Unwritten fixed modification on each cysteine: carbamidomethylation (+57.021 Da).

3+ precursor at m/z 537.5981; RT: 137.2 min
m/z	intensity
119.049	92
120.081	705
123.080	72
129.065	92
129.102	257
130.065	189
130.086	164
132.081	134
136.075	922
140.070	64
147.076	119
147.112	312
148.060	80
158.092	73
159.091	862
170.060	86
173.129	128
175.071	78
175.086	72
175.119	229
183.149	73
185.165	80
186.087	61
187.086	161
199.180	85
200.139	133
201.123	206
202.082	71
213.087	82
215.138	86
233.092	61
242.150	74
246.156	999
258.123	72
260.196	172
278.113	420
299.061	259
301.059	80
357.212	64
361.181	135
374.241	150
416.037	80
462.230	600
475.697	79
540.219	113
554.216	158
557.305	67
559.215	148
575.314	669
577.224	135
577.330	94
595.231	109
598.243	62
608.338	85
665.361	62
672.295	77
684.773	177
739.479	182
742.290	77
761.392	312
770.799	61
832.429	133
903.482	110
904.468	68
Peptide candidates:
1) ETYNSLAAWLTDAR (confidence 0.99)
Modified residues: none
Elemental formula: C71H107N19O24
Theoretical neutral mass: 1609.7736 Da
Error: -0.7 ppm
Explained intensity: 53%
Bonds covered: 8 of 13
Source protein: Ras-related protein Rab-4B (Rab4b, Q91ZR1)
Protein's organism: Mus musculus
Neutral mass: 1609.772 Da
Order not shown by the fragments: E1-S5, L6-A7
Annotated peaks:
119.049	92	n/a
120.081	705	n/a
123.080	72	n/a
129.065	92	n/a
129.102	257	n/a
130.065	189	n/a
130.086	164	n/a
132.081	134	n/a
136.075	922	immonium Y
140.070	64	n/a
147.076	119	n/a
147.112	312	n/a
148.060	80	n/a
158.092	73	y1-NH3
159.091	862	immonium W
170.060	86	n/a
173.129	128	SL-CO internal
175.071	78	n/a
175.086	72	n/a
175.119	229	y1
183.149	73	n/a
185.165	80	n/a
186.087	61	n/a
187.086	161	n/a
199.180	85	n/a
200.139	133	n/a
201.123	206	SL internal
202.082	71	NS internal
213.087	82	b2-H2O
215.138	86	LT internal
233.092	61	n/a
242.150	74	n/a
246.156	999	y2
258.123	72	AW internal
260.196	172	n/a
278.113	420	YN internal
299.061	259	n/a
301.059	80	n/a
357.212	64	n/a
361.181	135	y3
374.241	150	n/a
416.037	80	n/a
462.230	600	y4
475.697	79	n/a
540.219	113	n/a
554.216	158	n/a
557.305	67	y5-H2O
559.215	148	n/a
575.314	669	y5
577.224	135	b5-H2O
577.330	94	n/a
595.231	109	b5
598.243	62	n/a
608.338	85	n/a
665.361	62	n/a
672.295	77	n/a
684.773	177	n/a
739.479	182	n/a
742.290	77	n/a
761.392	312	y6
770.799	61	n/a
832.429	133	y7
903.482	110	n/a
904.468	68	n/a

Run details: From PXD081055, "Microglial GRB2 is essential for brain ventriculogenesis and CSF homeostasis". Organism: Mus musculus. Sample details: material: whole brain; genotype: microglia-specific Grb2 knockout (Cx3cr1-Cre Grb2 fl/fl); health: hydrocephalus. Digestion protease: trypsin. Data were collected with HCD fragmentation on Q Exactive Plus.